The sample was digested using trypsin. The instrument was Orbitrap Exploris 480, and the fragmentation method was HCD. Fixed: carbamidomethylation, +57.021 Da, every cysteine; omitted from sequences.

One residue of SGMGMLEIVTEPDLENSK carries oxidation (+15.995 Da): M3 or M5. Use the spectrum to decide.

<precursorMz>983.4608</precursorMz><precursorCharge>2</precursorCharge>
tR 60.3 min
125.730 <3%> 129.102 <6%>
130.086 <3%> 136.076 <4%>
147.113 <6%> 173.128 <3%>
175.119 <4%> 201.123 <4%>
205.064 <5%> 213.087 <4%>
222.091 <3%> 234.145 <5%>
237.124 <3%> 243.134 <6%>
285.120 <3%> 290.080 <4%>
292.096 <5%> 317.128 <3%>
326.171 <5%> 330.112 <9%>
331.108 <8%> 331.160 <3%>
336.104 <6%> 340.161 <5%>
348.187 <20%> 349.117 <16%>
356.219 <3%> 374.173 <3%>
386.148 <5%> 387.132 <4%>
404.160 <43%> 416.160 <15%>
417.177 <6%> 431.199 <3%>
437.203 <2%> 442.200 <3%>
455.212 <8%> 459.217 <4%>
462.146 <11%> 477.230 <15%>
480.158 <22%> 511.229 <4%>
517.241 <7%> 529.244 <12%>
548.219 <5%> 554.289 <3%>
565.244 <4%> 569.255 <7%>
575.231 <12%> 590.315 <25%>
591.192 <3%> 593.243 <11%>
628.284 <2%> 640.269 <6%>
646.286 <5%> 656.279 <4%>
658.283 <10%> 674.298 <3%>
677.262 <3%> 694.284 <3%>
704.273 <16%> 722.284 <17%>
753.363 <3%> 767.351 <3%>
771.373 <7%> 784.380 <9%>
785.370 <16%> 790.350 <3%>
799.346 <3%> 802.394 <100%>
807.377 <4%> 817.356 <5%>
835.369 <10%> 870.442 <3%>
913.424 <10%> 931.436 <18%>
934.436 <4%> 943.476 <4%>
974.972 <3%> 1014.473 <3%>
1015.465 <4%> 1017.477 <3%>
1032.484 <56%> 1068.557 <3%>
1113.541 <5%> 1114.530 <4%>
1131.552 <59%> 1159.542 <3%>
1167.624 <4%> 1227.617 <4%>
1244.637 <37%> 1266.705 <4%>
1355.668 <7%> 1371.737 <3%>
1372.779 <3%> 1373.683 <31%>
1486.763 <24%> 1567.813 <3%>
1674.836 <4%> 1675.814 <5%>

Fits M3, not M5: b3+ at 292.096, b4+ at 349.117 and y15+ at 1674.836. The site is M3: SGM[+15.9949]GMLEIVTEPDLENSK.

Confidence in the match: 0.99
Matched peaks:
129.102	y1-H2O+
130.086	y1-NH3+
147.113	y1+
173.128	int(VT-CO)
201.123	int(VT)
205.064	int(GM[+15.9949])
213.087	int(PD)
234.145	y2+
243.134	int(LE)
285.120	b4-CH4SO+
292.096	b3+
326.171	int(PDL)
331.108	b4-H2O+
331.160	y3-NH3+
336.104	int(M[+15.9949]GM)
348.187	y3+
349.117	b4+
356.219	int(LEI)
374.173	int(MLE)
416.160	b5-CH4SO+
431.199	int(GMLE)
455.212	int(EPDL)
459.217	y4-H2O+
462.146	b5-H2O+
477.230	y4+
480.158	b5+
529.244	b6-CH4SO+
565.244	a6+
569.255	int(PDLEN)
575.231	b6-H2O+
590.315	y5+
593.243	b6+
658.283	b7-CH4SO+
704.273	b7-H2O+
722.284	b7+
771.373	b8-CH4SO+
784.380	y7-H2O+
785.370	y7-NH3+
802.394	y7+
807.377	a8+
817.356	b8-H2O+
835.369	b8+
870.442	b9-CH4SO+
913.424	y8-H2O+
931.436	y8+
934.436	b9+
1014.473	y9-H2O+
1015.465	y9-NH3+
1017.477	b10-H2O+
1032.484	y9+
1113.541	y10-H2O+
1114.530	y10-NH3+
1131.552	y10+
1227.617	y11-NH3+
1244.637	y11+
1355.668	y12-H2O+
1373.683	y12+
1486.763	y13+
1674.836	y15+